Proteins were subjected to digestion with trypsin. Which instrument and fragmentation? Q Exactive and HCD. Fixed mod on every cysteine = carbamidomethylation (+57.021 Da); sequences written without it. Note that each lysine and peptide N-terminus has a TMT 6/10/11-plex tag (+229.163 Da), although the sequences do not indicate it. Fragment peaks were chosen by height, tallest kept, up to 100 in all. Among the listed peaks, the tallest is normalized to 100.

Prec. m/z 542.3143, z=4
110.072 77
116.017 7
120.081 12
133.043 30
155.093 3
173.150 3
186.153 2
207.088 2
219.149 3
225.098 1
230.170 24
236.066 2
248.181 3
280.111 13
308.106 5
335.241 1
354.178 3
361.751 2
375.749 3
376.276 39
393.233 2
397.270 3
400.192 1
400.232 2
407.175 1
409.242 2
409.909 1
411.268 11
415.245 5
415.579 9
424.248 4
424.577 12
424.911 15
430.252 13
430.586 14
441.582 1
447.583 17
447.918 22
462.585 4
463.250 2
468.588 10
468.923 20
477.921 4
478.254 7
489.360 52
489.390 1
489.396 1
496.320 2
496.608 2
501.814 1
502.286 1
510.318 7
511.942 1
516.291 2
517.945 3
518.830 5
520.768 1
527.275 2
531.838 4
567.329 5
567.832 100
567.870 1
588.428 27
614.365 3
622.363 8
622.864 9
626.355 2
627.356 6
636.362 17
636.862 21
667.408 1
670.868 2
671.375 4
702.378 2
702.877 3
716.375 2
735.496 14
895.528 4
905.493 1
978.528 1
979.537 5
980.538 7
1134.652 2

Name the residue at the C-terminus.
K, that is, lysine.

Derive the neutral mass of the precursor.
Subtract 1.00728 from the m/z and multiply the result by 4: 2165.228 Da.

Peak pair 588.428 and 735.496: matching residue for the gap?
The spacing of 147.068 matches phenylalanine (F), whose residue mass is 147.068.

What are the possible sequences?
1. YKAPTDHCFVLK - 99%

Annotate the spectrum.
110.07 -> H immonium, 120.08 -> F immonium, 133.04 -> C(cam) immonium, 230.17 -> intact tag, 280.11 -> internal-CF-CO, 308.11 -> internal-CF, 375.75 -> b2²⁺, 376.28 -> y1, 393.23 -> b1, 407.18 -> internal-CFV, 411.27 -> b3²⁺, 424.58 -> b7³⁺, 424.91 -> b7³⁺ 13C, 477.92 -> b8³⁺, 489.36 -> y2, 510.32 -> b5²⁺, 567.83 -> b6²⁺, 588.43 -> y3, 627.36 -> b7-H2O²⁺, 636.36 -> b7²⁺, 636.86 -> b7²⁺ 13C, 716.38 -> b8²⁺, 735.50 -> y4, 895.53 -> y5, 1134.65 -> b6

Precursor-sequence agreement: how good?
The error is +0.2 ppm relative to the theoretical m/z of 542.3142.